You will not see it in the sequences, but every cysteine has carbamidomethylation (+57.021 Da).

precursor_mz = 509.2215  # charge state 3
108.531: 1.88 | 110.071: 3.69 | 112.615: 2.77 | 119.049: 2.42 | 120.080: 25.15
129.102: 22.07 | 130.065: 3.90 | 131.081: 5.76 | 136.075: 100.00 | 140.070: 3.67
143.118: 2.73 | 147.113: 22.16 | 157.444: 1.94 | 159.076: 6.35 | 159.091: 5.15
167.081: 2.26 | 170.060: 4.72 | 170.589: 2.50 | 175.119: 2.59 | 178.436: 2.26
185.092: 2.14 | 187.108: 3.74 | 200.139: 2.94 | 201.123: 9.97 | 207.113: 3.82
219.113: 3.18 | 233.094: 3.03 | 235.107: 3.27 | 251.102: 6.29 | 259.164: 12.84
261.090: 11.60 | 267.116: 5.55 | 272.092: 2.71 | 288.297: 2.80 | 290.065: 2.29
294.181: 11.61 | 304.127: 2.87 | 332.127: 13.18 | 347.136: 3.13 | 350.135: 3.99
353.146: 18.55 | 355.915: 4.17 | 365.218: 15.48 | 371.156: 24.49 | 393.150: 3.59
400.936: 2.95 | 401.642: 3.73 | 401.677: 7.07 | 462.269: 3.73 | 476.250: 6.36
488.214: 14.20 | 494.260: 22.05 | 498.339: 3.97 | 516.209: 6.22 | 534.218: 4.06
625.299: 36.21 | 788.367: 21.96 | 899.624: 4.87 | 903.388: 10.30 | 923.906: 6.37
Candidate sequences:
* ETGTYADYMEAFK - 0.99
Monoisotopic mass: 1524.6443 Da
Precursor error: -1.0 ppm
Matched intensity: 68%
Precursor neutral mass: 1524.643 Da
Residues whose order the peaks leave open: E1-A6
Peaks accounted for: 147.113 [y1+]; 294.181 [y2+]; 365.218 [y3+]; 494.260 [y4+]; 625.299 [y5+]; 788.367 [y6+]; 903.388 [y7+]; 129.102 [y1-H2O+]; 476.250 [y4-H2O+]; 371.156 [b4-H2O+]; 534.218 [b5-H2O+]; 131.081 [int. TG-CO]; 159.076 [int. TG]; 207.113 [int. YA-CO]; 219.113 [int. AF]; 233.094 [int. ME-CO]; 235.107 [int. YA]; 261.090 [int. ME]; 332.127 [int. MEA]; 350.135 [int. YAD]; 120.080 [F immonium]; 136.075 [Y immonium]

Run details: The analysed material came from Schistosoma mansoni. enzyme=trypsin. Recorded on Q Exactive HF.